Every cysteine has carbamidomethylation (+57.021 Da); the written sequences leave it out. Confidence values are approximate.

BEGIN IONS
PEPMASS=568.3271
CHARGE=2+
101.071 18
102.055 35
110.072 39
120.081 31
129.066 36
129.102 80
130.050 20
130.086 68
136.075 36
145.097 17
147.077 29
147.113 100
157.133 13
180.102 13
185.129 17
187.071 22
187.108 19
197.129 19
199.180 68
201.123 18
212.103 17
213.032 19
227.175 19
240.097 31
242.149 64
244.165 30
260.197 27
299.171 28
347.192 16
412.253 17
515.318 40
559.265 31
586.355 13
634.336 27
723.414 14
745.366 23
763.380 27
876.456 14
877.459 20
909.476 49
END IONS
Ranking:
1) LIADHAPSAIK, probability 99%
Modifications: none
Calculated monoisotopic mass: 1134.6397 Da
Precursor error: -0.1 ppm
Matched intensity: 43%
Bond coverage: 6 of 10
From protein: Flap endonuclease 1 (fen1, Q6TNU4)
Measured neutral mass: 1134.640 Da
Ions assigned: 147.11 y1, 129.10 y1-H2O, 130.09 y1-NH3, 199.18 a2, 909.48 y9, 515.32 y5, 110.07 Imm-H, 260.20 y2, 227.18 b2, 723.41 y7, 876.46 b9, 586.36 y6

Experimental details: Sample: Danio rerio. Digestion enzyme: trypsin. Instrument used: Q Exactive. Processing: isotope clusters collapsed and converted to charge 1; other peaks left as measured.